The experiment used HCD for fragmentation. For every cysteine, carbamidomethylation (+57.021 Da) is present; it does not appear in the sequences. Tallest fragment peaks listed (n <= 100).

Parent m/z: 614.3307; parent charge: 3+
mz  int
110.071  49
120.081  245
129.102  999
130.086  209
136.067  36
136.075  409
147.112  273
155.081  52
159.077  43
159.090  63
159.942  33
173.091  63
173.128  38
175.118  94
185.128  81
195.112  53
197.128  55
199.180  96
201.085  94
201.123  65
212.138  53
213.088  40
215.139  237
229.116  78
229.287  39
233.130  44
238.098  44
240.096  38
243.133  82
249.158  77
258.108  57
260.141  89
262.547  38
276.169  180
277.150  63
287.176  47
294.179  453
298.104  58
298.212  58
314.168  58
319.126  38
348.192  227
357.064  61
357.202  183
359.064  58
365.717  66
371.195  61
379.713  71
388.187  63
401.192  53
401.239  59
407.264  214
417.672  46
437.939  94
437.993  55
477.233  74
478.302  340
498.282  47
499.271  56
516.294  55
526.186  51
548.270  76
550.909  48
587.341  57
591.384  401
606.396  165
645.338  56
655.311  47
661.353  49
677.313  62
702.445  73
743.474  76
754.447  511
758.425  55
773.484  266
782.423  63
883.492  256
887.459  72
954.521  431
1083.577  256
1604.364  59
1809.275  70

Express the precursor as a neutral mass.
Applying (m/z − 1.00728) × 3 yields 1839.970 Da.

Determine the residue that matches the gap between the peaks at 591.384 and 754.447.
That is a gap of 163.063, so it matches tyrosine (Y) (residue mass 163.063).

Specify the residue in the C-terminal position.
K, that is, lysine.

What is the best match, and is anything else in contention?
KMKQELEAEYLAIFK, high, 99%

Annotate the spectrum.
120.081: F immonium; 129.102: y1-H2O; 130.086: y1-NH3; 136.075: Y immonium; 147.112: y1; 173.091: int EA-CO; 185.128: int LA; 201.085: int EA; 215.139: int EL-CO; 240.096: int QE-H2O; 243.133: int EL; 258.108: int QE; 260.141: b2; 276.169: y2-H2O; 277.150: y2-NH3; 294.179: y2; 298.212: int LAI; 314.168: b5-H2O^2; 348.192: int YLA; 371.195: b6-NH3^2; 379.713: b6^2; 407.264: y3; 477.233: int AEYL; 478.302: y4; 498.282: b4-H2O; 499.271: b4-NH3; 516.294: b4; 591.384: y5; 645.338: b5; 754.447: y6; 758.425: b6; 782.423: y13-H2O^2; 883.492: y7; 887.459: b7; 954.521: y8; 1083.577: y9

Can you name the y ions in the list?
y1, y2, y3, y4, y5, y6, y7, y8 and y9.

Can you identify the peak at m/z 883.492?
At m/z 883.492: y7, corresponding to the last 7 residues (EYLAIFK), charge 1+.